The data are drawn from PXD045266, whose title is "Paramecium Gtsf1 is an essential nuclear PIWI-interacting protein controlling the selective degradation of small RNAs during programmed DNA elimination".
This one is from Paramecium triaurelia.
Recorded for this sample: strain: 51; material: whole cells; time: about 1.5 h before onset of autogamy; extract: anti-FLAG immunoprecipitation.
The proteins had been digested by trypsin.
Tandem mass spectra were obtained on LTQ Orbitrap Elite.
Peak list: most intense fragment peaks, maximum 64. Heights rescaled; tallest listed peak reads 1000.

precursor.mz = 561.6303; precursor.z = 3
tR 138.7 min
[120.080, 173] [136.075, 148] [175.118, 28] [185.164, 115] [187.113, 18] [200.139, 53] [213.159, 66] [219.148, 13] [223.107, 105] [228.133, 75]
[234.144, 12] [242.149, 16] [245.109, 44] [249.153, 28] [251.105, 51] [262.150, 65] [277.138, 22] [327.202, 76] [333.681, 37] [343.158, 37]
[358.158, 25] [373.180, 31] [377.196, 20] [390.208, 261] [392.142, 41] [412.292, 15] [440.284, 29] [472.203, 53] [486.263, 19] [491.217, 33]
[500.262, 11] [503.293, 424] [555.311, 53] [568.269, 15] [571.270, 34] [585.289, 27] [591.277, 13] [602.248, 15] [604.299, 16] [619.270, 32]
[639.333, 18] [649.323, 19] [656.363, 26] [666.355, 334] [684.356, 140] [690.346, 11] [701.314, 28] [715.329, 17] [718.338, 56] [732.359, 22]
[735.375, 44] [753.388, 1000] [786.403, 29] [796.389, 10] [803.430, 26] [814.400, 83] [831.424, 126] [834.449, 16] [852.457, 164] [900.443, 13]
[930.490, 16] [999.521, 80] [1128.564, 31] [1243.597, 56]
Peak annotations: {"175.118": "y_1 +R", "262.150": "y_2 +S", "390.208": "y_3 +Q", "503.293": "y_4 +L", "666.355": "y_5 +Y", "333.681": "y_5++", "753.388": "y_6 +S", "377.196": "y_6++", "852.457": "y_7 +V", "999.521": "y_8 +F", "500.262": "y_8++", "1128.564": "y_9 +E", "1243.597": "y_10 +D", "213.159": "b_2 +VL", "327.202": "b_3 +N", "440.284": "b_4 +L", "555.311": "b_5 +D", "684.356": "b_6 +E", "831.424": "b_7 +F", "930.490": "b_8 +V", "373.180": "y_3-NH3", "486.263": "y_4-NH3", "649.323": "y_5-NH3", "735.375": "y_6-H2O", "834.449": "y_7-H2O", "814.400": "b_7-NH3", "185.164": "a_2", "412.292": "a_4", "656.363": "a_6", "803.430": "a_7", "200.139": "int LN-CO", "228.133": "int LN", "242.149": "int LQ", "343.158": "int NLD", "358.158": "int LDE", "392.142": "int DEF", "472.203": "int NLDE", "120.080": "immonium F", "136.075": "immonium Y"}
Candidate peptides: {"VLNLDEFVSYLQSR": "99%"}
Modifications: none | Chemical formula: C76H119N19O24 | Monoisotopic mass: 1681.8675 Da | Cleavages seen: 12 of 13 | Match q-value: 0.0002